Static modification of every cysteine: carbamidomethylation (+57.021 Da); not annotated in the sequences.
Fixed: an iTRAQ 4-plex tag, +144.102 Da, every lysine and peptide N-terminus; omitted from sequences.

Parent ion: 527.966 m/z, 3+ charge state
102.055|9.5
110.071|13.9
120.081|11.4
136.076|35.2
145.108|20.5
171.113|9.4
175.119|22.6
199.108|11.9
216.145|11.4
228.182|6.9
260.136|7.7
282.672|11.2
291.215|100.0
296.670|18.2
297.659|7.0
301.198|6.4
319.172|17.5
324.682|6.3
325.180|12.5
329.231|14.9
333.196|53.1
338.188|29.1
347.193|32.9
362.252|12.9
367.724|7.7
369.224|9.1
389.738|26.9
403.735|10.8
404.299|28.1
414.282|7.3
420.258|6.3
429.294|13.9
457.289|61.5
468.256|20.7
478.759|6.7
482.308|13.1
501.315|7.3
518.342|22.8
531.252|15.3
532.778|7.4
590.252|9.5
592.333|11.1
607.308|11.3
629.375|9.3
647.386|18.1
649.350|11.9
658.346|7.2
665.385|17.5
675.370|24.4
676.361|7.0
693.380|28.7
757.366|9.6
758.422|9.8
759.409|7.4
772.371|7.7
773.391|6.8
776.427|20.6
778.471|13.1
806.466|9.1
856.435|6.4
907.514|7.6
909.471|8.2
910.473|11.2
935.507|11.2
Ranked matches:
- RYQTIEENIK, 99%
Mods: only the fixed ones | Monoisotopic mass: 1580.8766 Da | Share of listed intensity explained: 51% | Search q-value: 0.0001 | Observed mass: 1580.876 Da | Termini: one end was not made by the enzyme
Matched peaks: 102.055 Imm-E, 136.076 Imm-Y, 145.108 tag ion, 291.215 y1, 296.670 b3²⁺, 338.188 b4-H2O²⁺, 347.193 b4²⁺, 403.735 b5²⁺, 404.299 y2, 468.256 b6²⁺, 501.315 y3-NH3, 518.342 y3, 532.778 b7²⁺, 592.333 b3, 629.375 y4-H2O, 647.386 y4, 665.385 a4, 675.370 b4-H2O, 693.380 b4, 758.422 y5-H2O, 776.427 y5, 778.471 a5, 806.466 b5, 907.514 a6, 935.507 b6

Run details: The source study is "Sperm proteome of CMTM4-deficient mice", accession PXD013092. The biological source of the sample is Mus musculus. Experimental condition: material: sperm; itraq mix: Cmtm4 knockout and wild type. Proteins were cut into peptides with trypsin. Instrument of acquisition: Q Exactive.